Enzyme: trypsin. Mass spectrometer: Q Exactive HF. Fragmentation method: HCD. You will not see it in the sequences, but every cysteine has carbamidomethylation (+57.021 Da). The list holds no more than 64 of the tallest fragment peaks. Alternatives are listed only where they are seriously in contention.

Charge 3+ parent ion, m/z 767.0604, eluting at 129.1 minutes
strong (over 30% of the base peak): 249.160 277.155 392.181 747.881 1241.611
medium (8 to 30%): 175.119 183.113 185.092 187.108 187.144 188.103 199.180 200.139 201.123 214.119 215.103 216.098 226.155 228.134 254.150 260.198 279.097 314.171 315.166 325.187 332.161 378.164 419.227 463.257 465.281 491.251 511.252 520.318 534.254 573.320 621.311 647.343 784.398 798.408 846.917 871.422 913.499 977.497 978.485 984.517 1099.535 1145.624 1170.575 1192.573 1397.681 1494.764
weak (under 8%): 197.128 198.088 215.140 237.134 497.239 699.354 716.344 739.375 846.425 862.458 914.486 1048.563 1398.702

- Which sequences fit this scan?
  {"LYDVVNTPGVAADLSHIDSNAK": "confident"}

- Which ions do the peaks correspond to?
  419.227 y4 | 534.254 y5 | 647.343 y6 | 784.398 y7 | 871.422 y8 | 984.517 y9 | 1099.535 y10 | 1170.575 y11 | 1241.611 y12 | 621.311 y12++ | 1397.681 y14 | 699.354 y14++ | 1494.764 y15 | 747.881 y15++ | 798.408 y16++ | 277.155 b2 | 392.181 b3 | 491.251 b4 | 200.139 y2-H2O | 201.123 y2-NH3 | 315.166 y3-NH3 | 739.375 y15-NH3++ | 846.425 y17-H2O++ | 846.917 y17-NH3++ | 249.160 a2 | 463.257 a4 | 187.108 internal DV-CO | 188.103 internal NT-CO | 198.088 internal NT-H2O | 214.119 internal VN | 215.103 internal DV | 216.098 internal NT | 228.134 internal GVA | 254.150 internal PGV | 279.097 internal YD | 314.171 internal DVV | 325.187 internal PGVA | 378.164 internal YDV | 511.252 internal PGVAAD